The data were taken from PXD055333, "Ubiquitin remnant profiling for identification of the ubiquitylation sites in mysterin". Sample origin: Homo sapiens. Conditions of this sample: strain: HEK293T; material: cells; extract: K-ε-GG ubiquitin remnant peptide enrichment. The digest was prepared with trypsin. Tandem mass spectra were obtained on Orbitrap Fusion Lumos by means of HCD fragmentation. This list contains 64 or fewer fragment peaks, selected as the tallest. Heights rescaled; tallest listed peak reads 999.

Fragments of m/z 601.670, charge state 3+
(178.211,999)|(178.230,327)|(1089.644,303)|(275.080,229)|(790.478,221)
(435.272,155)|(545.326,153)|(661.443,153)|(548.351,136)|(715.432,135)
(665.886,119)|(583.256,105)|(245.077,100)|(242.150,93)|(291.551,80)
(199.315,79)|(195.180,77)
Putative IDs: {"NC(+57.02)VVAAVGK(+114.04)ELIIFR": 0.99}
Mods: carbamidomethylation on C2 and a diglycine remnant of ubiquitin on K9
Chemical formula: C80H135N23O22S
Calculated mass: 1801.9873 Da
Share of listed intensity explained: 49%
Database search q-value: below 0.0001
From protein: WD repeat-containing protein 41 (WDR41, Q9HAD4)
Neutral mass: 1801.988 Da
Assignments: 435.272 [y(3)] | 548.351 [y(4)] | 661.443 [y(5)] | 790.478 [y(6)] | 1089.644 [y(8)] | 545.326 [y(8)++] | 665.886 [y(11)++] | 715.432 [y(12)++] | 275.080 [b(2)] | 242.150 [int. VAA]